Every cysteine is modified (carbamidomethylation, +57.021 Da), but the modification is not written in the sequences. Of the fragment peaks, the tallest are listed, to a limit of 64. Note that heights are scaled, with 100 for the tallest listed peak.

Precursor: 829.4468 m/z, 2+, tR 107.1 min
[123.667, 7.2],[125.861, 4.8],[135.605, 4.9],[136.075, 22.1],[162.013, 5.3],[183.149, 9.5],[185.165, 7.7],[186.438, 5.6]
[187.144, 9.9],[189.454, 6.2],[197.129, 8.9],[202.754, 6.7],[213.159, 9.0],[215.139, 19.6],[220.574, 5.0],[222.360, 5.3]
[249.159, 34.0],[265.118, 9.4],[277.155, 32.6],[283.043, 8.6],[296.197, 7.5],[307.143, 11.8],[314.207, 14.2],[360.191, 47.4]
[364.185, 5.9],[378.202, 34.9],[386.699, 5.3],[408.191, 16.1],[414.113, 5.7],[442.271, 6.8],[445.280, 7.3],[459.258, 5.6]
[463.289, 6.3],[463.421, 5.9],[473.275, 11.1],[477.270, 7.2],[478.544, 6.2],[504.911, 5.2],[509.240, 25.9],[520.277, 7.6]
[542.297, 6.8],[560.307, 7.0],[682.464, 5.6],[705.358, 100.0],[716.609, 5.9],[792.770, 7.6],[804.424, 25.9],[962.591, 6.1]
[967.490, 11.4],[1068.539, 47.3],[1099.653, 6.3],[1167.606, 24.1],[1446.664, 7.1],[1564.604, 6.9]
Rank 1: LYTLVTYVPVTTCK, probability 99%
Chemical formula: C77H124N16O22S
Theoretical neutral mass: 1656.8797 Da
Matched intensity: 75%
Bonds covered: 10 of 13
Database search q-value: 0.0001
From protein: Large ribosomal subunit protein eL31 (RPL31, A0A671WEN6)
Location: 106-119
Stretches of unproven order: L1-Y2, P9-V10, C13-K14
Peaks accounted for: 136.075 imm Y, 185.165 internal LV-CO, 187.144 internal TL-CO, 197.129 internal VP, 213.159 internal LV, 215.139 internal TL, 249.159 a2, 265.118 internal YT, 277.155 b2, 296.197 internal VPV, 307.143 y2, 314.207 internal TLV, 360.191 b3-H2O, 364.185 internal VTY, 378.202 b3, 408.191 y3, 459.258 internal YVPV, 473.275 b4-H2O, 477.270 internal YTLV, 509.240 y4, 705.358 y6, 804.424 y7, 967.490 y8, 1068.539 y9, 1167.606 y10

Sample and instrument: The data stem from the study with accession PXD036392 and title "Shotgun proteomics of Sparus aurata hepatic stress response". Derived from Sparus aurata. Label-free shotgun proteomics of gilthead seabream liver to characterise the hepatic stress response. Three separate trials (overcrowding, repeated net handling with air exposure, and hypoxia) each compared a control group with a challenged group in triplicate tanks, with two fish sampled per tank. Protein digestion was performed with trypsin. These spectra were measured on Q Exactive.